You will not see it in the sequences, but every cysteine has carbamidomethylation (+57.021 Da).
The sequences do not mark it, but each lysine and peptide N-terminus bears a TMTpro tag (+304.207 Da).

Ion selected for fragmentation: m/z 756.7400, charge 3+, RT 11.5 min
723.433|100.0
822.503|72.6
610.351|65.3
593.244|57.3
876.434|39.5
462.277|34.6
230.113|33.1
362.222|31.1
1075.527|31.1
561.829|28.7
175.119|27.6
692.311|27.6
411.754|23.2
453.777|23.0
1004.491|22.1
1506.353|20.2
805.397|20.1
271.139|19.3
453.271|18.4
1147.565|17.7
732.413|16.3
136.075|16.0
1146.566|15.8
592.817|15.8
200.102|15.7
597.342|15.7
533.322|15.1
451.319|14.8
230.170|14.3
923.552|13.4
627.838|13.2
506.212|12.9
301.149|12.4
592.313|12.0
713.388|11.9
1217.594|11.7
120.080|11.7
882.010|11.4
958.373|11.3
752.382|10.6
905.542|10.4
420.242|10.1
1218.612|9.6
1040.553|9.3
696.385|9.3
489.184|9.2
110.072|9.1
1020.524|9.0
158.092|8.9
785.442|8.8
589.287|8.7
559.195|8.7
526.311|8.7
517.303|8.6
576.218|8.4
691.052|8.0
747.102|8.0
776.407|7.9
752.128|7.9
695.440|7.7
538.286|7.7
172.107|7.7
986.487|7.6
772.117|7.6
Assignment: GTFLVTQAAAQALVSNGCR (confidence 99%)
Modifications: only the fixed ones
Theoretical neutral mass: 2267.2017 Da
Precursor error: -1.6 ppm
Intensity explained: 58%
Bond coverage: 14 of 18
Precursor neutral mass: 2267.198 Da
Matched peaks:
ion	m/z
b4	723.433
b5	822.503
b3	610.351
y5	593.244
y8	876.434
internal-TQ	230.113
y10	1075.527
y1	175.119
y6	692.311
y9	1004.491
y7	805.397
internal-QAA	271.139
y11 iso1	1147.565
y11	1146.566
internal-QA	200.102
b6	923.552
y4	506.212
internal-TQA	301.149
y12	1217.594
F immonium	120.080
b6-H2O	905.542
y4-NH3	489.184
y1-NH3	158.092
y5-NH3	576.218
a4	695.440
internal-QA-CO	172.107
y9-H2O	986.487

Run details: The analysed material came from Homo sapiens. The sample: run type: fraction series; material: spinal cord tissue; extract: high-pH reversed-phase peptide fraction; fraction: 28. Enzymatic digestion was performed using trypsin. Run on Orbitrap Astral, fragmented with HCD.